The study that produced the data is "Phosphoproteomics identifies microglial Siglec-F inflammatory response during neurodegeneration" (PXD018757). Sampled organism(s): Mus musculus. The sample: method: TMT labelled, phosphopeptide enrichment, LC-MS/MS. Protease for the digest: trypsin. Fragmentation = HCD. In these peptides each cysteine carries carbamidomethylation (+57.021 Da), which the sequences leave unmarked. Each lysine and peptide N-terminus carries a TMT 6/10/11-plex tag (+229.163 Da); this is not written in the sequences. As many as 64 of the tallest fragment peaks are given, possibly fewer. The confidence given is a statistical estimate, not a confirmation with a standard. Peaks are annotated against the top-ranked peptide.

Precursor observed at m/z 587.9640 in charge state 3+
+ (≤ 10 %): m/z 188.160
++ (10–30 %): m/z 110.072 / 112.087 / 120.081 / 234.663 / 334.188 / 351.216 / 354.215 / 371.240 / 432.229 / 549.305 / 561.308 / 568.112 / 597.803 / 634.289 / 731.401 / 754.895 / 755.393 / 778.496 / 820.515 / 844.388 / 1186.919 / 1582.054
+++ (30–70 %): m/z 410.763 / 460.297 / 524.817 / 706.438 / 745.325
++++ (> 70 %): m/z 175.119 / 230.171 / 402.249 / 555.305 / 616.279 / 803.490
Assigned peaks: 175.119 = y1; 555.305 = prec-98^3; 230.171 = cleaved tag; 402.249 = y7-17^2; 616.279 = b4-98; 803.490 = y7-17; 410.763 = y7^2; 745.325 = b5-98; 706.438 = y6-17; 524.817 = y9^2; 460.297 = y8^2; 112.087 = imm(R-17); 432.229 = b2; 371.240 = y3; 844.388 = b6-98; 820.515 = y7; 351.216 = int. PPR; 354.215 = y3-17; 597.803 = b9-98^2
Rank 1: SDS[Phospho]DEVPPRVPVR [95%]
Modified residues: phosphorylation on S3
Elemental formula: C69[13C]4H122N20[15N]O27P
Calculated monoisotopic mass: 1760.8661 Da
Precursor error: +2.3 ppm
Share of listed intensity explained: 82%
Backbone bonds with an ion: 6 of 12
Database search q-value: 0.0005